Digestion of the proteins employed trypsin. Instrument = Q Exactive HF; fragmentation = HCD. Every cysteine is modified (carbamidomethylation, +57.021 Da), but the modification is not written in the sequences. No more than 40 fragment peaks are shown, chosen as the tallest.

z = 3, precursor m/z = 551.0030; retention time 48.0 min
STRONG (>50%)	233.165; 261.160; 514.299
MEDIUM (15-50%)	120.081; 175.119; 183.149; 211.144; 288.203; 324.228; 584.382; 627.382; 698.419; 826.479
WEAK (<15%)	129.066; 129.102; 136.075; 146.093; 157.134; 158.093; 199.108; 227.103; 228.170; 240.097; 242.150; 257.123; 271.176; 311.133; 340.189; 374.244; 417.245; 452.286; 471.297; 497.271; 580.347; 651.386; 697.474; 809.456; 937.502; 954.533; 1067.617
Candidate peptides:
1. IFLPLLQQAIPEIR (prob. 0.99)
Modifications: none
Formula: C79H131N19O19
Precursor mass error: +0.2 ppm
Intensity explained: 92%
Cleavages seen: 12 of 13
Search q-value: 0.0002
Order not fixed by the main ion series: I1-F2
Assigned peaks: 175.119 -> y1+, 288.203 -> y2+, 417.245 -> y3+, 514.299 -> y4+, 627.382 -> y5+, 698.419 -> y6+, 826.479 -> y7+, 954.533 -> y8+, 1067.617 -> y9+, 261.160 -> b2+, 374.244 -> b3+, 471.297 -> b4+, 584.382 -> b5+, 158.093 -> y1-NH3+, 271.176 -> y2-NH3+, 497.271 -> y4-NH3+, 809.456 -> y7-NH3+, 937.502 -> y8-NH3+, 233.165 -> a2+, 183.149 -> internal LP-CO, 199.108 -> internal PE-CO, 211.144 -> internal LP, 227.103 -> internal PE, 242.150 -> internal LQ, 257.123 -> internal QQ, 324.228 -> internal LPL, 340.189 -> internal IPE, 452.286 -> internal PLLQ, 580.347 -> internal PLLQQ, 651.386 -> internal PLLQQA, 120.081 -> imm F